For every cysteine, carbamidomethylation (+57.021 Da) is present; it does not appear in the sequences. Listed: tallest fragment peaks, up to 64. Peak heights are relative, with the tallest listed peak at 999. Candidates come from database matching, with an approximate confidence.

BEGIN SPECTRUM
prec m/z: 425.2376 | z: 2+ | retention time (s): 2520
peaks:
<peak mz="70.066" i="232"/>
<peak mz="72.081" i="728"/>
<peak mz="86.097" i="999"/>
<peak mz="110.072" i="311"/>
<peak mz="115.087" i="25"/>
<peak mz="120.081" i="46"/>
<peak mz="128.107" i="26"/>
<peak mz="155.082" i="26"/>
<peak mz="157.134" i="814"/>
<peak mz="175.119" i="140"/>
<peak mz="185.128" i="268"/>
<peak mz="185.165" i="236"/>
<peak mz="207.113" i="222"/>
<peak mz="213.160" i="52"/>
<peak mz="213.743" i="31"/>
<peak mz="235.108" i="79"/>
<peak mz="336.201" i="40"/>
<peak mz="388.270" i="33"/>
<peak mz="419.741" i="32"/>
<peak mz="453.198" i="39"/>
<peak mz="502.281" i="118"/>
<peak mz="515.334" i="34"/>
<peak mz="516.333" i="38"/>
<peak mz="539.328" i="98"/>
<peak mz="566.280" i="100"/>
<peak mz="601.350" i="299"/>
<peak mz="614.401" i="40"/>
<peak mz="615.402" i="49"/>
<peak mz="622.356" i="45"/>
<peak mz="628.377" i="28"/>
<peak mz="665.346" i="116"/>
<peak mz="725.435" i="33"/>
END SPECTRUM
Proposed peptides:
* AIVLM[Oxidation]MR - 0.55
* AIVLMM[Oxidation]R - 0.40
Localization is not certain.
Neutral mass: 848.461 Da
Labelled peaks under the best match:
175.119  y1
453.198  y3
566.280  y4
665.346  y5
185.128  b2
502.281  y4-CH4SO
601.350  y5-CH4SO
157.134  a2
185.165  internal IV-CO
213.160  internal IV
72.081  imm(V)
86.097  imm(L/I)

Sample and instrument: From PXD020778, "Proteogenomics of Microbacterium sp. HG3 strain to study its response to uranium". The sample derives from Microbacterium sp. Conditions of this sample: strain: HG3. Enzyme used for proteolysis: trypsin. The data come from Q Exactive HF.